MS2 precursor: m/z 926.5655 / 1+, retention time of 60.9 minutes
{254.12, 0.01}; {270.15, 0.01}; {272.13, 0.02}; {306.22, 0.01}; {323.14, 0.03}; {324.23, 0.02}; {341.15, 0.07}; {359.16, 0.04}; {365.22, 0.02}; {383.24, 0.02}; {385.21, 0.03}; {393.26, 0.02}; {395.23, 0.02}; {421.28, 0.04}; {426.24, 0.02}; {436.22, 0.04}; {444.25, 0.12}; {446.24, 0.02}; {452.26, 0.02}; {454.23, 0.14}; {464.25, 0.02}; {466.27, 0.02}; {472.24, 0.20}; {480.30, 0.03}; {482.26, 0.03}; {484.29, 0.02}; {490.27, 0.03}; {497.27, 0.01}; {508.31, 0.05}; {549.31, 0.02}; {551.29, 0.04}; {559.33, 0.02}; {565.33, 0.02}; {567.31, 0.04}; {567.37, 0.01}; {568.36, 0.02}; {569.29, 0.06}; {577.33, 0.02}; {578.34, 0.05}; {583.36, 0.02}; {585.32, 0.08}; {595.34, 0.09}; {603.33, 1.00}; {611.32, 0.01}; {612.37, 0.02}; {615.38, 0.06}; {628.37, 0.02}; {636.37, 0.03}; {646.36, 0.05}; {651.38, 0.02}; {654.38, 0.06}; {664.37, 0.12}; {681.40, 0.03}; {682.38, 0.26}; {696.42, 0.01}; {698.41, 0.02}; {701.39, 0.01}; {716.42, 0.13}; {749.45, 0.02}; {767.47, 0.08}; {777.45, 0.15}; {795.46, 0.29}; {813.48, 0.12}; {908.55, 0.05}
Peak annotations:
  603.33 y6
  795.46 b8
  682.38 b7
  472.24 PSSSI internal
  777.45 b8-H2O
  716.42 y7
  664.37 b7-H2O
  813.48 y8
  595.34 b6
  585.32 y6-H2O
  767.47 a8
  654.38 a7
  569.29 PLPSSS internal
  908.55 precursor-H2O
  508.31 b5
  359.16 PSSS internal
  421.28 b4
  482.26 PLPSS internal
  385.21 LPSS internal
  577.33 b6-H2O
  272.13 PSS internal
  324.23 b3
  395.23 PLPS internal
  698.41 y7-H2O
  254.12 PSS-H2O internal
Proposed peptide: LPLPSSSIL 0.99
Modifications: none | Molecular formula: C43H75N9O13 | Error: +10.6 ppm | Matched intensity: 71% | Bond coverage: 8 of 8 | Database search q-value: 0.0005 | Protein match: Huntingtin-interacting protein 1-related protein (HIP1R, O75146) | Location: 74-82 | Organism: Homo sapiens | Observed mass: 925.558 Da | Order not fixed by the main ion series: none

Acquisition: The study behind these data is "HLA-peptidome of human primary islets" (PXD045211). organism=Homo sapiens. The sample: material: pancreatic islets; clinical group: non-diabetic donor; treatment: none (untreated); extract: HLA class I-bound peptides (W6/32 immunoprecipitation). The peptides under study were measured in the absence of a protease digestion step. Spectra were acquired on timsTOF SCP.